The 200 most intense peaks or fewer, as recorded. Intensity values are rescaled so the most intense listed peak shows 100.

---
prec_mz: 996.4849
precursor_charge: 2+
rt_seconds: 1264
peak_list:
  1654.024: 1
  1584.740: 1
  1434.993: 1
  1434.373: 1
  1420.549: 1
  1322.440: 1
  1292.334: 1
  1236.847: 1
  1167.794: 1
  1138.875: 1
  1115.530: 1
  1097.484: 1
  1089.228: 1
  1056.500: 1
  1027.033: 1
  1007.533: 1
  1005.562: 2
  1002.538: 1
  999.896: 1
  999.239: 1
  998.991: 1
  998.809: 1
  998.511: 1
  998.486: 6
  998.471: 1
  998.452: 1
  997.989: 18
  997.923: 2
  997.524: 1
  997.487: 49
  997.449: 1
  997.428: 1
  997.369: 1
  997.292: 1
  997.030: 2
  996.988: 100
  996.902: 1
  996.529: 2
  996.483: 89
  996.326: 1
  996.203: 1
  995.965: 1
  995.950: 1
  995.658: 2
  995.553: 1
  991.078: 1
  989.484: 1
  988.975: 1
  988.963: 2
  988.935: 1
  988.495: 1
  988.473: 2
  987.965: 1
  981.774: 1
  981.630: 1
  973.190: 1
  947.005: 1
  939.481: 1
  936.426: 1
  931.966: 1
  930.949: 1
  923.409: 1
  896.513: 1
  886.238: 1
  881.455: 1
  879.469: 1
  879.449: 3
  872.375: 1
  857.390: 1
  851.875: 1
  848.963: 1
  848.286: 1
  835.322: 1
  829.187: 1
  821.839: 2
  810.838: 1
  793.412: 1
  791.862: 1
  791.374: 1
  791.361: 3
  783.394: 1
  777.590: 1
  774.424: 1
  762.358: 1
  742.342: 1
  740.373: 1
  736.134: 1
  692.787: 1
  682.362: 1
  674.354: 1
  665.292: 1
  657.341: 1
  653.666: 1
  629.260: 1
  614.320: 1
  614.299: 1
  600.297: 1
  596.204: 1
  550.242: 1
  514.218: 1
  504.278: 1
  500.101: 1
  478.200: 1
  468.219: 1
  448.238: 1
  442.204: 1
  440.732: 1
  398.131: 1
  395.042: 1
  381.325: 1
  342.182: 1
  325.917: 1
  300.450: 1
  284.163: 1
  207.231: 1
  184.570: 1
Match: [Acetyl]-SNNGVDIQDKPPAPPMRN
Confidence: high, 90%
Alternative assignments: none
Mods: acetylation on the N-terminus | Molecular formula: C83H134N26O29S | Theoretical neutral mass: 1990.9531 Da | Precursor error: +1.1 ppm | Matched intensity: 57% | Bond coverage: 7 of 17 | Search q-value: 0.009 | Taxon: Mus musculus | Precursor neutral mass: 1990.955 Da
Ion assignments: 996.988 precursor++ M+1, 996.483 precursor++, 879.449 y8, 988.473 precursor-NH3++ M+1, 987.965 precursor-NH3++, 504.278 y9++, 1007.533 y9, 398.131 b4-NH3, 682.362 y12++, 629.260 b6, 931.966 y17++, 614.299 y5, 514.218 b5, 742.342 b7

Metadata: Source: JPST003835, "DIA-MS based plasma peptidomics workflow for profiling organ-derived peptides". The sample under study is from Mus musculus. Conditions of this sample: material: kidney; extract: endogenous peptide extract. Note that the peptides were measured with no protease digestion. MS/MS acquired on timsTOF HT.